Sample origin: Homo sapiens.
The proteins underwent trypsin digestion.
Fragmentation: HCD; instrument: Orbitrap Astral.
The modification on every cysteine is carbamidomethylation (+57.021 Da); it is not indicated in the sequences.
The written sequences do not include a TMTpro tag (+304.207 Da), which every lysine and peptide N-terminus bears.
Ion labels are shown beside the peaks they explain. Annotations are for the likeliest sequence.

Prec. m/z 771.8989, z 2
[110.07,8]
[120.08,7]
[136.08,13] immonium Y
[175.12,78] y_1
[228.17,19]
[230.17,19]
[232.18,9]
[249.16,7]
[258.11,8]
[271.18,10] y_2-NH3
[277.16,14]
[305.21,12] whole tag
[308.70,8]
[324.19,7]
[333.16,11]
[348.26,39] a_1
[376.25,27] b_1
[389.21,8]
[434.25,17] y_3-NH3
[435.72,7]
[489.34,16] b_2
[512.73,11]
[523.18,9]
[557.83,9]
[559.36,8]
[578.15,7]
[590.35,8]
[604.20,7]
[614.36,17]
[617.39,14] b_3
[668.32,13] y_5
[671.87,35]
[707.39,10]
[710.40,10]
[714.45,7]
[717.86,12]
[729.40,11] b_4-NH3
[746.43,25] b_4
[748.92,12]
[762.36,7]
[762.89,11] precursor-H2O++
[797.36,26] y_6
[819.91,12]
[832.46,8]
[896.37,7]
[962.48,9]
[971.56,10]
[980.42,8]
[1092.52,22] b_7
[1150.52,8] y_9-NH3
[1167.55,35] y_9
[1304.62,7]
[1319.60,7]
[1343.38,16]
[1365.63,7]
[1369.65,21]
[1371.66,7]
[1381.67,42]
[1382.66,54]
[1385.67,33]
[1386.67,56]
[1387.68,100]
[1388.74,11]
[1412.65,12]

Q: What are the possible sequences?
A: ALQEECGYLR [0.99]

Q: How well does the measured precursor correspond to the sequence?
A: 0.0 ppm, based on a calculated m/z of 771.8989.

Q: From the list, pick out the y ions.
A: y1, y5, y6 and y9.